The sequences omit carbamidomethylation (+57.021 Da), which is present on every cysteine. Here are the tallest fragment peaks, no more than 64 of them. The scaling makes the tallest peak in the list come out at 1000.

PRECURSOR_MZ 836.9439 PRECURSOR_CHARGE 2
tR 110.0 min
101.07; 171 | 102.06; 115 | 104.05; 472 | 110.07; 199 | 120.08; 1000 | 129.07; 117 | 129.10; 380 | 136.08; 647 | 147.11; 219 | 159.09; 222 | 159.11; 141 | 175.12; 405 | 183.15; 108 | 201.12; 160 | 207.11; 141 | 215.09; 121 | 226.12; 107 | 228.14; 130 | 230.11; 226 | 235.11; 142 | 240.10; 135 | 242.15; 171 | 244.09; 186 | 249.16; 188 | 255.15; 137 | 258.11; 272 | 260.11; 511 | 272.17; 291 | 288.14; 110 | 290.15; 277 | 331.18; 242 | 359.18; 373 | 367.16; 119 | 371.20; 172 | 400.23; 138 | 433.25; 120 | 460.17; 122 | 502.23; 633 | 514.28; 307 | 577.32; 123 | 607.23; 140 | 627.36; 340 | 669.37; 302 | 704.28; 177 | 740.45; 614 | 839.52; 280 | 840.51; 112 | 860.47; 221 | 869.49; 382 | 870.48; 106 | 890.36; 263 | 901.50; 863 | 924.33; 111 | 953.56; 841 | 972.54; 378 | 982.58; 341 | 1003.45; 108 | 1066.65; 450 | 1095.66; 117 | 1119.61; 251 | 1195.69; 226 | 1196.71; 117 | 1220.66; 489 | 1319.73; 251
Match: FSDQEINVLLNQPR (0.99)
Monoisotopic mass: 1671.8580 Da
Bond coverage: 11 of 13
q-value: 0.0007
Protein match: FG-nucleoporin (CAALFM_CR02610CA, A0A1D8PS91)
Residues: 338-351
Assignments:
101.07; 171 Imm-Q | 102.06; 115 Imm-E | 104.05; 472 unknown | 110.07; 199 unknown | 120.08; 1000 Imm-F | 129.07; 117 unknown | 129.10; 380 unknown | 136.08; 647 unknown | 147.11; 219 unknown | 159.09; 222 unknown | 159.11; 141 unknown | 175.12; 405 y(1) | 183.15; 108 unknown | 201.12; 160 unknown | 207.11; 141 a(2) | 215.09; 121 unknown | 226.12; 107 unknown | 228.14; 130 unknown | 230.11; 226 unknown | 235.11; 142 b(2) | 240.10; 135 unknown | 242.15; 171 unknown | 244.09; 186 unknown | 249.16; 188 unknown | 255.15; 137 y(2)-NH3 | 258.11; 272 unknown | 260.11; 511 unknown | 272.17; 291 y(2) | 288.14; 110 unknown | 290.15; 277 unknown | 331.18; 242 unknown | 359.18; 373 unknown | 367.16; 119 unknown | 371.20; 172 int QEI | 400.23; 138 y(3) | 433.25; 120 unknown | 460.17; 122 int SDQE | 502.23; 633 unknown | 514.28; 307 y(4) | 577.32; 123 unknown | 607.23; 140 unknown | 627.36; 340 y(5) | 669.37; 302 unknown | 704.28; 177 unknown | 740.45; 614 y(6) | 839.52; 280 y(7) | 840.51; 112 unknown | 860.47; 221 unknown | 869.49; 382 unknown | 870.48; 106 unknown | 890.36; 263 unknown | 901.50; 863 unknown | 924.33; 111 unknown | 953.56; 841 y(8) | 972.54; 378 unknown | 982.58; 341 unknown | 1003.45; 108 unknown | 1066.65; 450 y(9) | 1095.66; 117 unknown | 1119.61; 251 unknown | 1195.69; 226 y(10) | 1196.71; 117 unknown | 1220.66; 489 unknown | 1319.73; 251 unknown

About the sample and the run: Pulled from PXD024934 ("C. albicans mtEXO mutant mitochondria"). Material from Candida albicans was analysed. Sample details: material: isolated mitochondria; extract: FASP trypsin digest. The digest was prepared with trypsin. The instrument was LTQ Orbitrap Elite, and the fragmentation method was HCD.